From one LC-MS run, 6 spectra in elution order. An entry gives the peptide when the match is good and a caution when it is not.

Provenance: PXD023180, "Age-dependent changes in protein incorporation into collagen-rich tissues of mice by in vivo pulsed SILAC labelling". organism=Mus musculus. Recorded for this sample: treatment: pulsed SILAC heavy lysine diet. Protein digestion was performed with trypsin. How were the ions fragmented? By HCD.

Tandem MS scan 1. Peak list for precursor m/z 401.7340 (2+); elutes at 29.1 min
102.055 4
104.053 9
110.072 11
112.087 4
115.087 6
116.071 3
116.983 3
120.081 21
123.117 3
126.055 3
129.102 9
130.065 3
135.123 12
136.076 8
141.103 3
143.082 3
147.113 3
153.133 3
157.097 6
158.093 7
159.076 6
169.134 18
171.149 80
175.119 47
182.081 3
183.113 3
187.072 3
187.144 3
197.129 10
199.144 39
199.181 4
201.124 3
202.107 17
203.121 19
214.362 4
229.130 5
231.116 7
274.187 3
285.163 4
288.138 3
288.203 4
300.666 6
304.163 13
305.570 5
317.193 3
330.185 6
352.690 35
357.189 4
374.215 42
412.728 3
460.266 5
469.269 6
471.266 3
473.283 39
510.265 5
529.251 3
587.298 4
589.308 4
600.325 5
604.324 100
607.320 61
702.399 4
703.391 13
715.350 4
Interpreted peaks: 175.119 is y1, 317.193 is y3, 374.215 is y4, 473.283 is y5, 604.324 is y6, 703.391 is y7, 199.144 is b2, 330.185 is b3, 158.093 is y1-NH3, 229.130 is y2-NH3, 357.189 is y4-NH3, 587.298 is y6-NH3, 171.149 is a2, 115.087 is internal AA-CO, 129.102 is internal VG-CO, 143.082 is internal AA, 157.097 is internal VG, 203.121 is internal VM-CO, 231.116 is internal VM, 288.138 is internal MVG, 104.053 is imm. M, 112.087 is imm. R-NH3
Putative peptide: VVMVGAAR
Match confidence: 0.99
Formula: C34H63N11O9S
Backbone bonds with an ion: 6 of 7
Order taken from the database: none

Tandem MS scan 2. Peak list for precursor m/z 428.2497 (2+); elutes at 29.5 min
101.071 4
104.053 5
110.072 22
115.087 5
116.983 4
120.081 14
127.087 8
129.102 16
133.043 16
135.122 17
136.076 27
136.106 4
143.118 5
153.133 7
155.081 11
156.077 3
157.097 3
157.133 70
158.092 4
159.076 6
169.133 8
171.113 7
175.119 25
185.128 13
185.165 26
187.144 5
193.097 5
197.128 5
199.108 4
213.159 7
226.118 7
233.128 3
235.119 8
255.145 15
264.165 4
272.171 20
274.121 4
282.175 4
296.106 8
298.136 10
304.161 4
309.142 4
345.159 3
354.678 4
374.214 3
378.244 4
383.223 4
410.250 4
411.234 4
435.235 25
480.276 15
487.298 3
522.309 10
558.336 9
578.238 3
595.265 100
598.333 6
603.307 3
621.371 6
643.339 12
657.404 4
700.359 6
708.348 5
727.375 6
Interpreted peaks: 153.133 is y1, 282.175 is y2, 383.223 is y3, 480.276 is y4, 643.339 is y5, 213.159 is b2, 135.122 is y1-H2O, 136.106 is y1-NH3, 264.165 is y2-H2O, 185.165 is a2, 136.076 is imm. Y
Putative peptide: IVYPTEK[Label:13C(6)]
Match confidence: 0.90
Formula: C34[13C]6H64N8O12
Backbone bonds with an ion: 5 of 6
Order taken from the database: I1-V2

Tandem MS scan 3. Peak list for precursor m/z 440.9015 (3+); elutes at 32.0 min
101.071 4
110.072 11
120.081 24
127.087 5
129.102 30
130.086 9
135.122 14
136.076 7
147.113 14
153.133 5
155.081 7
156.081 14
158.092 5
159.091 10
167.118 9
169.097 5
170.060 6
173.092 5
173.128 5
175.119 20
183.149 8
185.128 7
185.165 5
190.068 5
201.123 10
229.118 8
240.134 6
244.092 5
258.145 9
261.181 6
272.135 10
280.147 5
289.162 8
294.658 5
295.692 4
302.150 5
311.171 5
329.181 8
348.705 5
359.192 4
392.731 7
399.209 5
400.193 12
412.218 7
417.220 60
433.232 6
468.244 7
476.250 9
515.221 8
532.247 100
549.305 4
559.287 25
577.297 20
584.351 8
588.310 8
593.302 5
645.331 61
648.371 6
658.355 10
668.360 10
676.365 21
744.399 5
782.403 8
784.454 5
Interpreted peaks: 175.119 is y1, 289.162 is y2, 417.220 is y3, 532.247 is y4, 645.331 is y5, 744.399 is y6, 258.145 is b2, 329.181 is b3, 476.250 is b4, 577.297 is b5, 676.365 is b6, 158.092 is y1-NH3, 272.135 is y2-NH3, 399.209 is y3-H2O, 400.193 is y3-NH3, 515.221 is y4-NH3, 240.134 is b2-H2O, 311.171 is b3-H2O, 559.287 is b5-H2O, 280.147 is b5-H2O++, 658.355 is b6-H2O, 549.305 is a5, 648.371 is a6, 173.128 is internal TV-CO, 201.123 is internal TV, 229.118 is internal ID, 244.092 is internal DQ, 101.071 is imm. Q, 120.081 is imm. F
Putative peptide: KEAFTVIDQNR
Match confidence: 0.99
Formula: C57H93N17O19
Backbone bonds with an ion: 9 of 10
Order taken from the database: K1-E2

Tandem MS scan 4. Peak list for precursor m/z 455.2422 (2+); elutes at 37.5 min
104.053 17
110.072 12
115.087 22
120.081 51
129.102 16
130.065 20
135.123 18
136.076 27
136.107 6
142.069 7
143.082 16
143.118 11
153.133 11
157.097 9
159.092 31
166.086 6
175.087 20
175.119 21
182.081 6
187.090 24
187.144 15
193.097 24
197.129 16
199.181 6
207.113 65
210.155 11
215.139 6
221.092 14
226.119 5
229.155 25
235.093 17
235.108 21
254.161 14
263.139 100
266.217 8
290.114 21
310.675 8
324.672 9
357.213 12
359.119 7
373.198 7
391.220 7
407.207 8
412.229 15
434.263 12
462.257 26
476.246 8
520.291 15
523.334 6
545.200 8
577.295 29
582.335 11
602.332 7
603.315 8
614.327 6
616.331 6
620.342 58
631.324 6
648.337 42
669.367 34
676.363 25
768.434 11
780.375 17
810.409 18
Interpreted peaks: 153.133 is y1, 266.217 is y2, 523.334 is y4, 810.409 is y7, 157.097 is b2, 135.123 is y1-H2O, 136.107 is y1-NH3, 129.102 is a2, 159.092 is imm. W
Putative peptide: VGDDAWIK[Label:13C(6)]
Match confidence: 0.80

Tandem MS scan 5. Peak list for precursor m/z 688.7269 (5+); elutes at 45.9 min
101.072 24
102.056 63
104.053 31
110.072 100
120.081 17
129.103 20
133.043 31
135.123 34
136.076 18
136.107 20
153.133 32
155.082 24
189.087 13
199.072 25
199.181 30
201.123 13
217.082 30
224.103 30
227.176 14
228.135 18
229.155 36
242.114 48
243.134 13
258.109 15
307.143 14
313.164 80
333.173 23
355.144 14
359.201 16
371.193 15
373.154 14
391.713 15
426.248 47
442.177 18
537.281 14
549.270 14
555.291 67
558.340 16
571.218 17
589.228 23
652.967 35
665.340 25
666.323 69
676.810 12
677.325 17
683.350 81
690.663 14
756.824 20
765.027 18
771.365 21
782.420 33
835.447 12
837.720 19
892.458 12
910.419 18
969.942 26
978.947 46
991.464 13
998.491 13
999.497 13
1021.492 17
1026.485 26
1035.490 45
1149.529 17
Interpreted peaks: 153.133 is y1, 313.164 is y2, 426.248 is y3, 555.291 is y4, 683.350 is y5, 782.420 is y6, 391.713 is y6++, 998.491 is y8, 217.082 is b2, 676.810 is b11++, 756.824 is b12++, 910.419 is b15++, 978.947 is b16++, 652.967 is b16+++, 1035.490 is b17++, 690.663 is b17+++, 135.123 is y1-H2O, 136.107 is y1-NH3, 537.281 is y4-H2O, 665.340 is y5-H2O, 666.323 is y5-NH3, 333.173 is y5-H2O++, 199.072 is b2-H2O, 969.942 is b16-H2O++, 1026.485 is b17-H2O++, 102.056 is a1, 189.087 is a2, 155.082 is internal PG, 201.123 is internal LS, 224.103 is internal PGS-H2O, 228.135 is internal VQ, 242.114 is internal PGS, 243.134 is internal EL, 258.109 is internal QE, 355.144 is internal C[Carbamidomethyl]PP, 371.193 is internal QEL, 373.154 is internal PGSM, 558.340 is internal PPLHI, 589.228 is internal PGSMSE, 101.072 is imm. Q, 104.053 is imm. M, 110.072 is imm. H, 133.043 is imm. C(cam), 136.076 is imm. Y, 999.497 is y8 isotope
Putative peptide: ESEK[Label:13C(6)]ENYLSEHC[Carbamidomethyl]PPLHIPGSMSEVQELC[Carbamidomethyl]K[Label:13C(6)]
Match confidence: 0.90
Formula: C133[13C]12H227N39O51S3
Backbone bonds with an ion: 13 of 28
Order taken from the database: E1-S2, E3-H11, P13-L15, P18-M21, S22-E23

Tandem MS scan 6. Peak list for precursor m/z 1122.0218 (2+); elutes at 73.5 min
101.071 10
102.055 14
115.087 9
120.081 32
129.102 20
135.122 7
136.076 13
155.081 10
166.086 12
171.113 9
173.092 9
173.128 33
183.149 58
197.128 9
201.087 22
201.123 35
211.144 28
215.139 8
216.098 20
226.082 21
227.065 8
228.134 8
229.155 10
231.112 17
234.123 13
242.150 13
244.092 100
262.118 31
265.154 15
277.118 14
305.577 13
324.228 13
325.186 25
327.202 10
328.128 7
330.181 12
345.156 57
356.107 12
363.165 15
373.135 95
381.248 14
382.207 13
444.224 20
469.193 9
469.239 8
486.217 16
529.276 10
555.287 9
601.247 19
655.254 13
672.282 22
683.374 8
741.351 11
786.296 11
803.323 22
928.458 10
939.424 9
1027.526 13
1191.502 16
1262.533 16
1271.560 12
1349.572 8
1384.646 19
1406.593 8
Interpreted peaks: 166.086 is y1, 265.154 is y2, 244.092 is b2, 373.135 is b3, 486.217 is b4, 601.247 is b5, 672.282 is b6, 803.323 is b7, 1191.502 is b10, 1262.533 is b11, 1349.572 is b12, 1406.593 is b13, 939.424 is b17++, 226.082 is b2-H2O, 227.065 is b2-NH3, 356.107 is b3-NH3, 469.193 is b4-NH3, 655.254 is b6-NH3, 786.296 is b7-NH3, 216.098 is a2, 155.081 is internal GP, 173.092 is internal EA-CO, 173.128 is internal TV-CO, 183.149 is internal PI-CO, 201.087 is internal EA, 201.123 is internal TV, 211.144 is internal PI, 228.134 is internal IN, 234.123 is internal NF-CO, 262.118 is internal NF, 325.186 is internal PIN, 345.156 is internal NFT-H2O, 363.165 is internal NFT, 382.207 is internal GPIN, 102.055 is imm. E, 120.081 is imm. F
Putative peptide: NEELDAMMKEASGPINFTVF
Match confidence: 0.99
Formula: C98H151N23O33S2
Backbone bonds with an ion: 13 of 19
Order taken from the database: N1-E2, M8-E10, P14-F17